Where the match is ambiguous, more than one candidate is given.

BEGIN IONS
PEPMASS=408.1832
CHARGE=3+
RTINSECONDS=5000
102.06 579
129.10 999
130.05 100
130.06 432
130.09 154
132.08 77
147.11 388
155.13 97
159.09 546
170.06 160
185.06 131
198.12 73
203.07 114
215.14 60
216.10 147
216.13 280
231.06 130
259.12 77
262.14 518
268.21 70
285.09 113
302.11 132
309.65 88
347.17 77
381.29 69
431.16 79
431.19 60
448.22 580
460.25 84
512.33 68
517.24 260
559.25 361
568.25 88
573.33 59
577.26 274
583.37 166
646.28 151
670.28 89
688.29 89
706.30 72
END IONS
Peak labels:
147.11 y1
262.14 y2
448.22 y3
577.26 y4
706.30 y5
568.25 y8²⁺
216.13 b2
517.24 b4
259.12 b4²⁺
646.28 b5
129.10 y1-H2O
130.09 y1-NH3
431.19 y3-NH3
216.10 y3-NH3²⁺
559.25 y4-H2O
688.29 y5-H2O
198.12 b2-H2O
302.11 int. WD
431.16 int. WDE
102.06 imm E
159.09 imm W
Rank 1: SKWDEEWDK, high, 99%
Cleavages seen: 7 of 8
Species: Homo sapiens
Neutral mass: 1221.528 Da

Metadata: Derived from Homo sapiens. Conditions of this sample: material: cells; strain: 143B.TK- and its rho0 derivative (mixed); method: SILAC labelling, Q Exactive; silac mix: rho0 cells versus parental 143B.TK- cells; fraction: pH 3. The proteins underwent trypsin digestion. Tandem mass spectra were obtained by HCD.